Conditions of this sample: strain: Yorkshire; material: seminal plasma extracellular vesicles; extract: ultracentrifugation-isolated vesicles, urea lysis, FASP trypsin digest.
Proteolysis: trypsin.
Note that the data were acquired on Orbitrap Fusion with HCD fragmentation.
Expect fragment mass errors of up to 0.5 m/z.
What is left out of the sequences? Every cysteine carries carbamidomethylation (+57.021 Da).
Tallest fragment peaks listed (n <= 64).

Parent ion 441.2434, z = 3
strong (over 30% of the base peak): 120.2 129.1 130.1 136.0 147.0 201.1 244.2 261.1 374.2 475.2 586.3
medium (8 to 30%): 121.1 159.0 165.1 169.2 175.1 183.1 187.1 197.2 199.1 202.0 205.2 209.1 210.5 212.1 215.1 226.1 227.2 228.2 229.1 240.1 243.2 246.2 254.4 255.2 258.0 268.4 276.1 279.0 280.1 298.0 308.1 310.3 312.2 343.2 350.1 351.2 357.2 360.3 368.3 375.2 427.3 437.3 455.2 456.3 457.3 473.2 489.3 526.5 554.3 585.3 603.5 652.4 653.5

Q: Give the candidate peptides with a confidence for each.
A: EKQSVFQTLNK
ID confidence: very high, 99%
Next best: none in contention

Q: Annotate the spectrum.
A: y1 (147.0); y2 (261.1); y3 (374.2); y4 (475.2); b2 (258.0); b4 (473.2); b6++ (360.3); y1-H2O (129.1); y3-NH3 (357.2); b2-H2O (240.1); imm(F) (120.2)